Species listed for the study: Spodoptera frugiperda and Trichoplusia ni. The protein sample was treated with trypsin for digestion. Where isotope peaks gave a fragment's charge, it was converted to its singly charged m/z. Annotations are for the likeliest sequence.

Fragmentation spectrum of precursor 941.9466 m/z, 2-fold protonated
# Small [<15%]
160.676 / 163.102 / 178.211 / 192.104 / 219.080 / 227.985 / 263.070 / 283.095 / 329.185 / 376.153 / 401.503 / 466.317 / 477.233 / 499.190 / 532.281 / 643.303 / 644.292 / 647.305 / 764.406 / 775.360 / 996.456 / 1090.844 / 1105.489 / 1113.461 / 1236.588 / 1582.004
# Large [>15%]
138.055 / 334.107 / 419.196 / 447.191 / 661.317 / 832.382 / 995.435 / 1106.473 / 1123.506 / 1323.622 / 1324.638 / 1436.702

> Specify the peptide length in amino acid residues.
The peptide is 17 residues long.

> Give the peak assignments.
{"477.233": "y4", "661.317": "y6 +PS", "775.360": "y7 +N", "832.382": "y8 +G", "995.435": "y9 +Y", "1123.506": "y10 +Q", "1236.588": "y11 +I", "1323.622": "y12 +S", "1436.702": "y13 +L", "219.080": "b2 +AM(ox)", "334.107": "b3 +D", "447.191": "b4 +L", "647.305": "b6 +LS", "643.303": "y6-H2O", "644.292": "y6-NH3", "1105.489": "y10-H2O", "1106.473": "y10-NH3", "419.196": "a4", "263.070": "int M(ox)D", "329.185": "int SIQ", "376.153": "int M(ox)DL"}

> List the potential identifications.
AM(ox)DLLSIQYGNPSNSEK (very strong)